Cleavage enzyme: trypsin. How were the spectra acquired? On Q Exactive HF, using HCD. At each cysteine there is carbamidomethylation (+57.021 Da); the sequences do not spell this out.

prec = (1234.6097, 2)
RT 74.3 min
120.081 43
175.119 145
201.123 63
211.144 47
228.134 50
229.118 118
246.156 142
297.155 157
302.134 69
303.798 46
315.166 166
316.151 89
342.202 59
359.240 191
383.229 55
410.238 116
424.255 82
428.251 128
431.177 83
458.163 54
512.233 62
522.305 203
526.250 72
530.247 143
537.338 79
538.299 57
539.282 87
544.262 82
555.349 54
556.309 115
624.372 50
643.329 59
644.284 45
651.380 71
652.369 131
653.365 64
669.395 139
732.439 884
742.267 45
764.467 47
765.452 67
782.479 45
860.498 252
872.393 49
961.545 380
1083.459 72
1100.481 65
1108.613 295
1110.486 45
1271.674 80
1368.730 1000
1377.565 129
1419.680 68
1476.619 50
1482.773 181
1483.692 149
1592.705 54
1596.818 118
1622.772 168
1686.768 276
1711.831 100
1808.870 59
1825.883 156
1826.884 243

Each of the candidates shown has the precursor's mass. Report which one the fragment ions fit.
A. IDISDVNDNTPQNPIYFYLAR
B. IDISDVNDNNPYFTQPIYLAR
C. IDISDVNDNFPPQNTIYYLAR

Choice B (IDISDVNDNNPYFTQPIYLAR).

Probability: 0.99
Matched peaks:
120.081: F immonium
175.119: y1
201.123: a2
211.144: int PI
229.118: b2
246.156: y2
302.134: int SDV
316.151: int DIS
342.202: b3
359.240: y3
431.177: int DISD
458.163: int NDNN
522.305: y4
526.250: b5-18
544.262: b5
643.329: b6
732.439: y6
860.498: y7
872.393: b8
961.545: y8
1083.459: b10-17
1100.481: b10
1108.613: y9
1271.674: y10
1368.730: y11
1482.773: y12
1596.818: y13
1711.831: y14
1808.870: y15-17
1825.883: y15
1826.884: y15 isotope